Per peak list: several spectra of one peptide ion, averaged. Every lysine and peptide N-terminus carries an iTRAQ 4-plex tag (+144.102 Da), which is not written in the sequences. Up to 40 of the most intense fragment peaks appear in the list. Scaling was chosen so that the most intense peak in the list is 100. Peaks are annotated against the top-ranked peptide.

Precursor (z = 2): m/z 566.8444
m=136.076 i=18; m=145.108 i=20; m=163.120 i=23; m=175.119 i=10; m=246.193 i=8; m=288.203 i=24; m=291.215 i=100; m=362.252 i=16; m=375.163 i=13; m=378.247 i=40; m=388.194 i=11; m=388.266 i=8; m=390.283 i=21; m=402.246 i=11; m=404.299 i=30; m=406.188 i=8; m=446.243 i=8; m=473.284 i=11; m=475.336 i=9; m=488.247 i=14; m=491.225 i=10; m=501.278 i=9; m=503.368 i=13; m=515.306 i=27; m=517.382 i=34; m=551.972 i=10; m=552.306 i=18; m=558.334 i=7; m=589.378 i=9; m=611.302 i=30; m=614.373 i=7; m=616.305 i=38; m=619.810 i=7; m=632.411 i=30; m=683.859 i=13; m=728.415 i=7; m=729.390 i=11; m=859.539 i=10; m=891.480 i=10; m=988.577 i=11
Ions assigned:
291.215: y1 +K
404.299: y2 +I
517.382: y3 +L
632.411: y4 +D
859.539: y6 +NI
388.194: b2 +EN
501.278: b3 +I
616.305: b4 +D
729.390: b5 +L
473.284: a3
558.334: precursor-NH3++
145.108: whole tag
Candidate peptides:
* ENIDLIK - confident
Mods: only the fixed ones
Elemental formula: C45[13C]6H89N11[15N]2O15
Calculated mass: 1131.6743 Da
Intensity explained: 44%
Backbone bonds with an ion: 6 of 6
Protein match: Protein PF3D7_1417600 (PF14_0175, Q8ILR9)
Residues whose order the peaks leave open: none

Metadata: Derived from Plasmodium falciparum. Peptides were fragmented with HCD.